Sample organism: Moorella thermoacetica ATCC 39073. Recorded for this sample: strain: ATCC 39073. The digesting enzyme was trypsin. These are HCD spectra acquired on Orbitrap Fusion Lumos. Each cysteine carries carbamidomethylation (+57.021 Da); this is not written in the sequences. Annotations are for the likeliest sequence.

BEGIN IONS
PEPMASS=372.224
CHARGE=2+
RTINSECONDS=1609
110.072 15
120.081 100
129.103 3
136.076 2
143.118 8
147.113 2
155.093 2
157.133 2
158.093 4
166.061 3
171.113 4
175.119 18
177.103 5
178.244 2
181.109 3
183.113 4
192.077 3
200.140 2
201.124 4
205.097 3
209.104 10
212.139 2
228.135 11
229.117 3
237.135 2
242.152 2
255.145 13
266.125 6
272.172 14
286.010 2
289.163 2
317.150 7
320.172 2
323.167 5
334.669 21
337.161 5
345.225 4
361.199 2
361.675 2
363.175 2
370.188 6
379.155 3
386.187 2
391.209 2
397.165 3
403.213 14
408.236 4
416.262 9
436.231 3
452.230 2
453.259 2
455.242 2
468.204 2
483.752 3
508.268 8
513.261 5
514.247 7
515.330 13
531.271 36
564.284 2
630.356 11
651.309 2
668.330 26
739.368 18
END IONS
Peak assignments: y1 175.119, y3 345.225, y4 416.262, y5 515.330, y6 630.356, b2 229.117, y1-NH3 158.093, a2 201.124
First choice: LDVAAVR, 0.90
Monoisotopic mass: 742.4337 Da | Explained intensity: 13% | Backbone bonds with an ion: 5 of 6 | Observed mass: 742.433 Da
Another precursor seems to contribute: FGGLAHQMPR, 3+, precursor 371.86. Ions: b2 205.097, y2 272.172, y3 403.213, y4 531.271, y5 668.330, y6 739.368